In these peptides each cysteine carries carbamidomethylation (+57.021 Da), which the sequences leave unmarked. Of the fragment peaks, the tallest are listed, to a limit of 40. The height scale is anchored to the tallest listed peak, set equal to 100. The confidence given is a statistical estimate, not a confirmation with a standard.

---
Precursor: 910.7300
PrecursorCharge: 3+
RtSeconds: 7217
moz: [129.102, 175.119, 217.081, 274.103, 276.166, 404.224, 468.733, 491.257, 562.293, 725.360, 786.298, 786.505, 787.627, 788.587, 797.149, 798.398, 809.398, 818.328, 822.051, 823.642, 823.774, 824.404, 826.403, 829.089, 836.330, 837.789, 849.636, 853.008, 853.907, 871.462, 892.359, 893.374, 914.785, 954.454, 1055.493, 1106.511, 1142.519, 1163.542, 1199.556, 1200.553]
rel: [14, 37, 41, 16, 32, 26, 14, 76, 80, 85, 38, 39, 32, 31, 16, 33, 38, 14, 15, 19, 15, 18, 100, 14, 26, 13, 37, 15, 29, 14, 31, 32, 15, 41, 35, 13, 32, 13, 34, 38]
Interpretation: SEGSTQTYASQSSSEGSTQTYASQTR as its M+1 isotope
Conf.: 0.90
Modifications: none
Monoisotopic mass: 2728.1696 Da
Bond coverage: 11 of 25
Organism: Homo sapiens
Residues whose order the peaks leave open: S1-E2, S4-E15, G16-T18
Peak assignments:
mz,ion
826.403,y7
725.360,y6
562.293,y5
491.257,y4
217.081,b2
954.454,y8
1200.553,y11 M+1
175.119,y1
1199.556,y11
276.166,y2
404.224,y3
274.103,b3
468.733,y8-H2O^2

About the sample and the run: The sample under study is from Homo sapiens. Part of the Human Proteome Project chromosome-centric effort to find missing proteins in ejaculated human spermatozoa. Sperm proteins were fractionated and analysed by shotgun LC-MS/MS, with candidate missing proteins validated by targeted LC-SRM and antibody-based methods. Sample details: material: ejaculated spermatozoa. Proteins were digested with trypsin. Spectra were acquired by HCD fragmentation.